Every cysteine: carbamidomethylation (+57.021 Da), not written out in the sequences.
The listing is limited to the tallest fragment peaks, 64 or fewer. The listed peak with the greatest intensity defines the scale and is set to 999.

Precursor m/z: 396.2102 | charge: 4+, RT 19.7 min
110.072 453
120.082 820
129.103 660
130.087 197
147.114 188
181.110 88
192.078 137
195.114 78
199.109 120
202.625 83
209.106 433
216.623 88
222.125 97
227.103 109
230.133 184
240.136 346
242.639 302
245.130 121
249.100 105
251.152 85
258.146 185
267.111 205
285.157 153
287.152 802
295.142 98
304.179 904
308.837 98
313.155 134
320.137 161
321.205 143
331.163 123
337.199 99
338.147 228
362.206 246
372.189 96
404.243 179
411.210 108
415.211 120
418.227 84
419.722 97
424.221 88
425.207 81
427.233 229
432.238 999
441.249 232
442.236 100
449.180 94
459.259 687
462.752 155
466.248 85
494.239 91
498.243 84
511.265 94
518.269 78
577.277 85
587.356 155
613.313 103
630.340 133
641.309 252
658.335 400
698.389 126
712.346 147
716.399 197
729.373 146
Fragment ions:
147.114 y1+
362.206 y3+
459.259 y4+
230.133 y4++
587.356 y5+
716.399 y6+
427.233 y7++
285.157 y7+++
462.752 y8++
308.837 y8+++
304.179 b2+
432.238 b3+
216.623 b3++
658.335 b5+
729.373 b6+
498.243 b8++
129.103 y1-H2O+
130.087 y1-NH3+
258.146 y2-NH3+
441.249 y4-H2O+
442.236 y4-NH3+
698.389 y6-H2O+
418.227 y7-H2O++
518.269 y9-H2O++
287.152 b2-NH3+
415.211 b3-NH3+
641.309 b5-NH3+
712.346 b6-NH3+
425.207 b7-NH3++
404.243 a3+
630.340 a5+
181.110 int(AH-CO)
199.109 int(PE-CO)
209.106 int(AH)
227.103 int(PE)
249.100 int(HE-H2O)
267.111 int(HE)
295.142 int(PSQ-H2O)
313.155 int(PSQ)
320.137 int(EAH-H2O)
338.147 int(EAH)
466.248 int(AHEK)
511.265 int(RQPE)
110.072 imm H
120.082 imm F
Proposed peptides: {"FRQPEAHEKPSQK": "99%"}
Share of listed intensity explained: 83% | Cleavages seen: 9 of 12 | Source protein: Coiled-coil domain-containing protein 180 (CCDC180, Q9P1Z9) | Position in protein: 650-662 | Taxon: Homo sapiens | Neutral mass: 1580.812 Da | Order not fixed by the main ion series: F1-R2, P4-E5, S11-Q12

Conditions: The origin of the sample is Homo sapiens. Digestion of the proteins employed trypsin. Fragmentation mode: HCD.